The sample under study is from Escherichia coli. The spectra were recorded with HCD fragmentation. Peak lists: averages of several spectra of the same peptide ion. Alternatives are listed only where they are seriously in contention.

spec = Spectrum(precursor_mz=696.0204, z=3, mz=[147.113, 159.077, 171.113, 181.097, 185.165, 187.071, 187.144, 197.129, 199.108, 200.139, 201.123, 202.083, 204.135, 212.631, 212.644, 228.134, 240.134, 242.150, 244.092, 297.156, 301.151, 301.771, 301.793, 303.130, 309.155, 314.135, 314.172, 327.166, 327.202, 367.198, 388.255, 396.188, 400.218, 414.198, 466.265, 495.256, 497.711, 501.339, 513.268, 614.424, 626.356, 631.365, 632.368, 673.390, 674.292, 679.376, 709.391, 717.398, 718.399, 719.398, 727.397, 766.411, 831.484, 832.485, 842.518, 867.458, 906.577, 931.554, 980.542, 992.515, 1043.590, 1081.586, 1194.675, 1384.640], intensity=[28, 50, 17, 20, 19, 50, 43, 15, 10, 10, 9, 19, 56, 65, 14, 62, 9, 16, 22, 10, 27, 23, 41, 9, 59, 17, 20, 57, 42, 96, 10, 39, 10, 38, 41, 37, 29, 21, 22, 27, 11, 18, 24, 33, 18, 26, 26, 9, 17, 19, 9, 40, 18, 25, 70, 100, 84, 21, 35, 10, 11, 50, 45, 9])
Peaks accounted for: y1 147.113, y2 204.135, y3 367.198, y4 466.265, y6 679.376, y7 766.411, y8 867.458, y9 980.542, y10 1081.586, y11 1194.675, b2 187.071, a2 159.077, internal SNV 301.151, internal TSN 303.130, internal SNVV 400.218
Best match: DAIPT(ph)QSVLTITSNVVYGK (0.75) or DAIPTQS(ph)VLTITSNVVYGK (0.25)
From protein: Formate acetyltransferase 1 (pflB, P09373) | Protein positions: 597-615